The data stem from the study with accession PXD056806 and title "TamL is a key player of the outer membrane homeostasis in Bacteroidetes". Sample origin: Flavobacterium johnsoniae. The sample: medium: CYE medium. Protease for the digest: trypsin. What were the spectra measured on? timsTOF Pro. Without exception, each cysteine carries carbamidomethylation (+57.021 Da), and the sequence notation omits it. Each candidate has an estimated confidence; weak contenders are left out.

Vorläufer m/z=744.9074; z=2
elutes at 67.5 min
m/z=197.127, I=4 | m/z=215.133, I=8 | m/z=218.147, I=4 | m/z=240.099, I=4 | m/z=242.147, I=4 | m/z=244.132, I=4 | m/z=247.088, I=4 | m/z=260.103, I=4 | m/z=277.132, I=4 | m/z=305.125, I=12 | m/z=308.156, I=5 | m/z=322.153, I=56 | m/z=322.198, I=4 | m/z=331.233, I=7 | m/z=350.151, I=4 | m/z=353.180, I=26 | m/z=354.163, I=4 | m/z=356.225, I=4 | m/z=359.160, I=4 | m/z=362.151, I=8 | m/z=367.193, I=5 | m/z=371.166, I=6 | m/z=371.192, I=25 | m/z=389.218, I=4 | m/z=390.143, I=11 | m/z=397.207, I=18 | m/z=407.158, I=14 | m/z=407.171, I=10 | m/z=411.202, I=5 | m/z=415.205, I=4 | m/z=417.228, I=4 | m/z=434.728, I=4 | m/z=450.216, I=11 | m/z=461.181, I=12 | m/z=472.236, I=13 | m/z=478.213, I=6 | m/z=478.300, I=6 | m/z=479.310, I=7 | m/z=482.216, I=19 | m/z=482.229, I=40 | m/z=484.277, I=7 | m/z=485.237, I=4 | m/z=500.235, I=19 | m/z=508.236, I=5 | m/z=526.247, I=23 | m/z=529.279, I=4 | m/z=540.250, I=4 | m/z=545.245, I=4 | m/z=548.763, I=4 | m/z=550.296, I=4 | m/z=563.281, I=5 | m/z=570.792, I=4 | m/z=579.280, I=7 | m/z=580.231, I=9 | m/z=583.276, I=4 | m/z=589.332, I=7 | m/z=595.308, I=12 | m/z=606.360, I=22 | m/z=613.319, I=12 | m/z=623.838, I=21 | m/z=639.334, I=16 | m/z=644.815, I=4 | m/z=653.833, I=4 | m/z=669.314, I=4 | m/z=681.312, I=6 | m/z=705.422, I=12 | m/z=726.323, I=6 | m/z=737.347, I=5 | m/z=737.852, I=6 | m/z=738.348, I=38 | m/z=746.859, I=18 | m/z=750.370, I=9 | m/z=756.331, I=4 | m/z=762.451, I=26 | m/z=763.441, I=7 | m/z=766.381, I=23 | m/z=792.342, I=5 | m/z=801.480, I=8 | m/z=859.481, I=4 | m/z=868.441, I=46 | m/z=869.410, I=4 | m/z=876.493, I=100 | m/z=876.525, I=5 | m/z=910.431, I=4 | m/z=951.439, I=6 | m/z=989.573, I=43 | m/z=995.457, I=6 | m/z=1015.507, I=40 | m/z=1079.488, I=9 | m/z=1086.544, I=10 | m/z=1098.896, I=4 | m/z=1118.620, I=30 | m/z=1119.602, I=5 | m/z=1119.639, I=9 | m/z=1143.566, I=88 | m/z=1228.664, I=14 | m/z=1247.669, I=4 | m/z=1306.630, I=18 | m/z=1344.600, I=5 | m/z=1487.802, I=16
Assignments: 876.493: y8 | 989.573: y9 | 482.229: b4-H2O | 1118.620: y10 | 762.451: y7 | 353.180: b3-H2O | 371.192: b3 | 606.360: y5 | 623.838: y11++ | 500.235: b4 | 1228.664: y11-H2O | 472.236: a4 | 595.308: b5-H2O | 705.422: y6 | 613.319: b5 | 331.233: y3 | 589.332: y5-NH3 | 484.277: int LQEI | 478.300: y4 | 485.237: int QEIN | 354.163: b3-NH3 | 389.218: int QFL | 218.147: y2
Best hit: ELQEINGVQFLAK - secure, 99%
Elemental formula: C67H109N17O21 | Calculated mass: 1487.7984 Da | Precursor mass error: +1.2 ppm | Explained intensity: 37% | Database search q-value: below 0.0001 | Protein: Alanine--tRNA ligase (alaS, A5FIP9) | Measured neutral mass: 1487.800 Da | Order taken from the database: E1-L2, A12-K13